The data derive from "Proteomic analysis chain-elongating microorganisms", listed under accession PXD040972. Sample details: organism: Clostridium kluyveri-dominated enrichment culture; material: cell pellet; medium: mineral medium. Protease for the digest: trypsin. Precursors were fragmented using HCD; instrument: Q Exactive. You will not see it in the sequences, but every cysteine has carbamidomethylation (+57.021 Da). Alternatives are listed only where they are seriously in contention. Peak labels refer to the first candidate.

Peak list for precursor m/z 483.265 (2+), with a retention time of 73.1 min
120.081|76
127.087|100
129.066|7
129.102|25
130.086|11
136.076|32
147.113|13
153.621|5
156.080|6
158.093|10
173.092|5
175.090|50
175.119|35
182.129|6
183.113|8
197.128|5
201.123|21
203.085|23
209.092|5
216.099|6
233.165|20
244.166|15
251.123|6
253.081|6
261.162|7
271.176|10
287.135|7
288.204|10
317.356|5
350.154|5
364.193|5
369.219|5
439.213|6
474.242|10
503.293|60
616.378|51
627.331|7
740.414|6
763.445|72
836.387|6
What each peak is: y(1) +R at 175.119; y(2) +L at 288.204; y(4) +SQ at 503.293; y(5) +L at 616.378; y(6) +F at 763.445; b(2) +AM at 203.085; b(3) +F at 350.154; y(1)-NH3 at 158.093; y(2)-NH3 at 271.176; a(2) at 175.090; int LS-H2O at 183.113; int LS at 201.123; int SQ at 216.099; int FL-CO at 233.165; int FL at 261.162; imm. F at 120.081
Suggested sequence: AMFLSQLR
Estimated probability: 99%
Molecular formula: C43H72N12O11S
Calculated mass: 964.5164 Da
Explained intensity: 60%
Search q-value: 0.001
Neutral mass: 964.515 Da
Order not fixed by the main ion series: A1-M2, S5-Q6